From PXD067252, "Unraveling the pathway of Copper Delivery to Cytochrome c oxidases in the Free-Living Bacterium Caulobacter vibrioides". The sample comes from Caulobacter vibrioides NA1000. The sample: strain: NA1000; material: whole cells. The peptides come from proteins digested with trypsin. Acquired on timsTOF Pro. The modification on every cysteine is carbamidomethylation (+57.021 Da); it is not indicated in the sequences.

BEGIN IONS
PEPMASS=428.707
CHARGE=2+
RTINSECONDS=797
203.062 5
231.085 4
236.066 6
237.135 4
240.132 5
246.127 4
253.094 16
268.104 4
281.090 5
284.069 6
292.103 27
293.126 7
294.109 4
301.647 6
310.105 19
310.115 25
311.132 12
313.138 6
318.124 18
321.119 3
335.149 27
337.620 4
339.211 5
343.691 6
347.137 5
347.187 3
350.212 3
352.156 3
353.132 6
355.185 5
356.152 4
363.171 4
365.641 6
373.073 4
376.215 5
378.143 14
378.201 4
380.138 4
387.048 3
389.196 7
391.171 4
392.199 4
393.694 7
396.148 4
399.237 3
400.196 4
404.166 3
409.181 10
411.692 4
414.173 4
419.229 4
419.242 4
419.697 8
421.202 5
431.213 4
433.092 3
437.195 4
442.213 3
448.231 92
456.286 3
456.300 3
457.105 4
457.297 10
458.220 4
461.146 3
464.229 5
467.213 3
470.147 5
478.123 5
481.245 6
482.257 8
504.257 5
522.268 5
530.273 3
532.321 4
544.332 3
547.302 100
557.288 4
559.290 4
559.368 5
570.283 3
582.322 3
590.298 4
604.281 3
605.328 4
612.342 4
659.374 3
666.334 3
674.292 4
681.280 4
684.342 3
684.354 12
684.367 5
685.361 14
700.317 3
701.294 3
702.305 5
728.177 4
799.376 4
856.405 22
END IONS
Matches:
* GDHVLCR (confidence 99%)
Mods: only the fixed ones; Monoisotopic mass: 855.4021 Da; Explained intensity: 49%; Protein: tRNA uridine(34) hydroxylase (trhO, B8H3F9); Location: 245-251; Stretches of unproven order: C6-R7
Peak annotations: int HV 237.14, int DH 253.09, b3-H2O 292.10, b3 310.12, y2-NH3 318.12, y2 335.15, b4-H2O 391.17, y6++ 400.20, b4 409.18, prec-H2O++ 419.70, y3-NH3 431.21, y3 448.23, b5-H2O 504.26, b5 522.27, y4-NH3 530.27, y4 547.30, y5 684.37, y6 799.38, prec 856.41